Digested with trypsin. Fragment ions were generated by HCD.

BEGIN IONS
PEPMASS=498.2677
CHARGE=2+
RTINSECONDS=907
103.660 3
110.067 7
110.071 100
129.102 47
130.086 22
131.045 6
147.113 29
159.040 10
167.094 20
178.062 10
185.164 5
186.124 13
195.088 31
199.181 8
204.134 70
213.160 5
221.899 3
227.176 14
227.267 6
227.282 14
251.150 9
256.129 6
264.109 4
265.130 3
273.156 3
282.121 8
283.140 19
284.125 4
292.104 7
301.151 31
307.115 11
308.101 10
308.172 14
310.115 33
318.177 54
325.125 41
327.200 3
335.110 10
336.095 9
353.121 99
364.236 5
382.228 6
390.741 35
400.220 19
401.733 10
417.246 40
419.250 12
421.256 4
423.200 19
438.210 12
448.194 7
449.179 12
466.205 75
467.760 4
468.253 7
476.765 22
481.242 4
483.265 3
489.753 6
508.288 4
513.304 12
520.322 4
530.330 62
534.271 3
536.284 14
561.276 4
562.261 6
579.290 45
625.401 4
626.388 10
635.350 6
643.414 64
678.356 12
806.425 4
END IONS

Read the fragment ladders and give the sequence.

Precursor: m/z 498.2677; charge: 2+; neutral mass: 994.521 Da.

Take water plus a proton (19.018) as the start and read the y series from the C-terminus:
y1 147.113: +128.095 = K
y2 204.134: +57.021 = G
y3 318.177: +114.043 = N
y4 417.246: +99.069 = V
y5 530.330: +113.084 = L/I
y6 643.414: +113.084 = L/I
The whole peptide (MH+) lies 352.11 above the last y ion, matching a gap (residues unknown)

Series: b; read from: N-terminus; start: a proton (1.007):
b1 159.040: +158.033 = D with the terminal +43.01
b3 353.121: +194.081 = a gap, perhaps G + H
b4 466.205: +113.084 = L/I
b5 579.290: +113.085 = L/I
b6 678.356: +99.066 = V
Between the last b ion and the whole peptide (MH+ - H2O): 299.16 = a gap, perhaps L/I + W

Result: (carb)-D(194.081 Da)LLVNGK, incomplete where a mass is shown. L stands for leucine or isoleucine, which have the same mass.

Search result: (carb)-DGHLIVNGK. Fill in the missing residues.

194.081: GH, 194.080 by calculation
The whole peptide comes to 994.520 Da, against 994.521 measured.

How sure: 0.90
Ions assigned: H immonium = 110.071 | b3+ = 353.121 | b4+ = 466.205 | y2+ = 204.134 | y6+ = 643.414 | y5+ = 530.330 | y3+ = 318.177 | y1-H2O+ = 129.102 | b5+ = 579.290 | a3+ = 325.125 | y4+ = 417.246 | y7++ = 390.741 | y3-NH3+ = 301.151 | internal-GH = 195.088 | y1+ = 147.113 | y1-NH3+ = 130.086 | internal-GH-CO = 167.094 | y4-NH3+ = 400.220 | internal-GHL = 308.172 | internal-LI = 227.176 | y2-H2O+ = 186.124 | b6+ = 678.356 | y5-NH3+ = 513.304 | a4+ = 438.210 | y8++ = 419.250 | y6-NH3+ = 626.388 | b1+ = 159.040 | b3-H2O+ = 335.110 | internal-HL = 251.150 | internal-LI-CO = 199.181 | b4-H2O+ = 448.194 | prec-NH3++ = 489.753 | y7-NH3++ = 382.228 | a1+ = 131.045 | internal-IV-CO = 185.164 | internal-IV = 213.160 | internal-HLI = 364.236 | internal-GHLI = 421.256 | b5-H2O+ = 561.276 | internal-IVN = 327.200